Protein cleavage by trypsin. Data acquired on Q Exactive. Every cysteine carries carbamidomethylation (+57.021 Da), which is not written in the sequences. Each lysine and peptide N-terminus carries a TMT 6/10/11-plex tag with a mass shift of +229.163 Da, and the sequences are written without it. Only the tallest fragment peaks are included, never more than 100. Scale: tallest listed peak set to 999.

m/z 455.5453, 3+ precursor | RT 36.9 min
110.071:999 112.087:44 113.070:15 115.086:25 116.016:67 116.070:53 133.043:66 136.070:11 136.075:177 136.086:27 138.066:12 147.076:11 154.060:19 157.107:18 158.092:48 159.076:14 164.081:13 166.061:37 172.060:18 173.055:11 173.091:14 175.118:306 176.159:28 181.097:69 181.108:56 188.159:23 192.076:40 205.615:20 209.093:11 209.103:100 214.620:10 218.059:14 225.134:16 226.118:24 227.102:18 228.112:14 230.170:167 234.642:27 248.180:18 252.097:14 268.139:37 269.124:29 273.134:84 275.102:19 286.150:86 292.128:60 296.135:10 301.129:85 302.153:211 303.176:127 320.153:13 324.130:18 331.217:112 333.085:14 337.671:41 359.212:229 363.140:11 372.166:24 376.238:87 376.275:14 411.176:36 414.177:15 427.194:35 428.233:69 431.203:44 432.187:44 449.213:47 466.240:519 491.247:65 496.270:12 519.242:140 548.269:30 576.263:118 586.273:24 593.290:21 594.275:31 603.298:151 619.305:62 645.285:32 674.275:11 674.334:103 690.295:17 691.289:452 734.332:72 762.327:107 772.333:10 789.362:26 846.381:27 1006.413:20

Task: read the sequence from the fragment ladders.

A neutral mass of 1363.614 Da follows from the precursor at m/z 455.5453 with charge 3+.

The y-ion series, read from the C-terminus, with a start of 19.018 (water plus a proton):
y1 175.118: +156.100 = R
y2 303.176: +128.058 = Q
y3 466.240: +163.064 = Y
y4 603.298: +137.058 = H
y5 674.334: +71.036 = A
y6 789.362: +115.028 = tentatively D
y7 846.381: +57.019 = G
y8 1006.413: +160.032 = C(+57.02)
What is left from the last y ion to MH+: 358.21 = E with the terminal +229.16

b ladder from the N-terminus, baseline proton = 1.007:
b1 359.212: +358.205 = E with the terminal +229.16
b2 519.242: +160.030 = C(+57.02)
b3 576.263: +57.021 = G
b4 691.289: +115.026 = tentatively D
b5 762.327: +71.038 = A

Together the steps give ECG[gap 115.026]AHYQR, with each open stretch written as its mass.

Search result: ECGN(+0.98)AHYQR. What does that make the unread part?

The gap of 115.026 is N(+0.98), calculated 115.027.
Total: 1363.614 Da calculated, 1363.614 Da from the precursor.

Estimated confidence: confident
Peak labels: imm H at 110.071 | imm R-NH3 at 112.087 | imm C(cam) at 133.043 | imm Y at 136.075 | y1-H2O at 157.107 | y1-NH3 at 158.092 | internal GN(+0.98) at 173.055 | y1 at 175.118 | internal AH-CO at 181.108 | internal AH at 209.103 | internal CG at 218.059 | whole tag at 230.170 | internal HY-CO at 273.134 | y2-NH3 at 286.150 | internal YQ at 292.128 | internal HY at 301.129 | y4 2+ at 302.153 | y2 at 303.176 | internal N(+0.98)AH at 324.130 | a1 at 331.217 | internal CGN(+0.98) at 333.085 | y5 2+ at 337.671 | b1 at 359.212 | internal AHY at 372.166 | y3-NH3 at 449.213 | y3 at 466.240 | a2 at 491.247 | b2 at 519.242 | a3 at 548.269 | b3 at 576.263 | y4-NH3 at 586.273 | y4 at 603.298 | y5 at 674.334 | b4 at 691.289 | a5 at 734.332 | b5 at 762.327 | y6-NH3 at 772.333 | y6 at 789.362 | y7 at 846.381 | y8 at 1006.413